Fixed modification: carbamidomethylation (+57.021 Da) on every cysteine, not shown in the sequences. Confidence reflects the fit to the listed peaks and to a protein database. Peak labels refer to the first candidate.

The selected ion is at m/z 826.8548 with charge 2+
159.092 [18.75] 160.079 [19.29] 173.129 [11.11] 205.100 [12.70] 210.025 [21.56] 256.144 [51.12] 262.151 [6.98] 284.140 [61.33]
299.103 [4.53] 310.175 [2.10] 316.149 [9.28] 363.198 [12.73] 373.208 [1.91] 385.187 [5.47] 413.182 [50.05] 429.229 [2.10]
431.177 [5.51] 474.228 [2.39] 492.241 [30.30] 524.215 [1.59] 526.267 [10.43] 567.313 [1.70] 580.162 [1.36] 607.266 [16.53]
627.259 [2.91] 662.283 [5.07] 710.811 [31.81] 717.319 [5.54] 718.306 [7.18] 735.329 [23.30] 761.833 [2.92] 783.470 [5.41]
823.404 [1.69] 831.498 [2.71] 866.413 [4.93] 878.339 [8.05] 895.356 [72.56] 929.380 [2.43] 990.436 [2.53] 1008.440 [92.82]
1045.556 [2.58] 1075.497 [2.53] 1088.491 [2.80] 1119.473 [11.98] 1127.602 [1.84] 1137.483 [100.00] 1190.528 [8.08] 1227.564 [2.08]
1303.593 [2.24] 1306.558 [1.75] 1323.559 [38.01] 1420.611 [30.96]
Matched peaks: 159.092 Imm-W | 205.100 a(2)+ | 256.144 int. PW-CO | 262.151 y(2)+ | 284.140 int. PW | 363.198 y(3)+ | 385.187 int. TPW | 413.182 int. PWE | 474.228 y(4)-H2O+ | 492.241 y(4)+ | 526.267 int. PWEL | 607.266 y(5)+ | 627.259 b(5)-H2O+ | 662.283 y(10)++ | 710.811 y(11)++ | 717.319 y(6)-H2O+ | 718.306 y(6)-NH3+ | 735.329 y(6)+ | 895.356 y(7)+ | 990.436 y(8)-H2O+ | 1008.440 y(8)+ | 1119.473 y(9)-H2O+ | 1137.483 y(9)+ | 1323.559 y(10)+ | 1420.611 y(11)+
Sequence: MTPWELCQDETSR [99%]
Modified residues: only the fixed ones
Chemical formula: C68H105N19O25S2
Precursor mass error: -1.2 ppm
Explained intensity: 84%
Cleavages seen: 10 of 12
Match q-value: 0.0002
Measured neutral mass: 1651.695 Da
Cleavage: one end was not made by the enzyme

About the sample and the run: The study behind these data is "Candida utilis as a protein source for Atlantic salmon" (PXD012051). The analysed material came from Salmo salar. Conditions of this sample: material: blood plasma. Proteins were subjected to digestion with trypsin. Which instrument? Q Exactive.